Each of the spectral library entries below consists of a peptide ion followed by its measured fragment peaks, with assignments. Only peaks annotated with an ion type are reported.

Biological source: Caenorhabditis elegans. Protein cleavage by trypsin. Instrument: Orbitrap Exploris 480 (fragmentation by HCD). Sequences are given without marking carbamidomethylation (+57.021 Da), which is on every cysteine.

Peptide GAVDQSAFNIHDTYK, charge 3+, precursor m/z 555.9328
120.080|0.70 <F immonium>
129.065|0.73 <b2>
129.102|0.37 <y1-H2O>
130.086|0.33 <y1-NH3>
136.075|0.28 <Y immonium>
143.117|0.44 <internal-AV-CO>
147.112|0.69 <y1>
171.112|0.15 <internal-AV>
187.108|0.22 <internal-VD-CO>
215.102|0.40 <internal-VD>
216.099|0.13 <internal-QS>
228.133|0.31 <b3>
244.092|0.82 <internal-DQ>
310.176|0.18 <y2>
313.113|0.26 <internal-DQS-H2O>
331.123|0.19 <internal-DQS>
411.222|0.29 <y3>
445.721|0.17 <y7^2+>
519.255|0.56 <y8^2+>
526.246|0.42 <y4>
598.287|0.59 <y10^2+>
645.293|0.23 <y5-H2O>
653.311|0.43 <y11-H2O^2+>
653.804|0.90 <y11-NH3^2+>
662.313|0.17 <y11^2+>
663.309|1.00 <y5>
711.322|0.17 <y12-NH3^2+>
719.832|0.67 <y12^2+>
769.361|0.13 <y13^2+>
776.387|0.36 <y6>
890.430|0.63 <y7>
1037.502|0.93 <y8>
1108.538|0.45 <y9>
1195.569|0.66 <y10>
Match confidence: 0.99

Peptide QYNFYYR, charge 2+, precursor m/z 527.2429
120.080|1.00 <F immonium>
136.075|0.69 <Y immonium>
175.118|0.42 <y1>
264.134|0.11 <a2>
274.115|0.10 <b2-H2O>
275.102|0.11 <b2-NH3>
321.154|0.12 <y2-NH3>
338.180|0.33 <y2>
389.146|0.17 <b3-NH3>
501.242|0.28 <y3>
518.232|0.57 <prec-H2O^2+>
648.314|0.27 <y4>
745.321|0.08 <y5-NH3>
762.351|0.46 <y5>
925.412|0.14 <y6>
Match confidence: 0.99

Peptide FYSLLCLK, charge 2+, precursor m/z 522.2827
120.080|1.00 <F immonium>
129.102|0.08 <y1-H2O>
130.086|0.07 <y1-NH3>
133.043|0.03 <C(cam) immonium>
136.075|0.74 <Y immonium>
147.112|0.07 <y1>
199.179|0.25 <internal-LL-CO>
201.122|0.07 <internal-SL>
227.175|0.07 <internal-LL>
246.124|0.04 <internal-LC-CO>
260.195|0.08 <y2>
274.120|0.06 <internal-LC>
283.143|0.65 <a2>
311.136|0.10 <b2>
314.204|0.06 <internal-SLL>
380.157|0.04 <b3-H2O>
398.170|0.04 <b3>
420.224|0.19 <y3>
474.233|0.06 <internal-SLLC>
533.309|0.17 <y4>
646.390|0.11 <y5>
733.423|0.65 <y6>
878.476|0.04 <y7-H2O>
896.488|0.17 <y7>
Match confidence: 0.99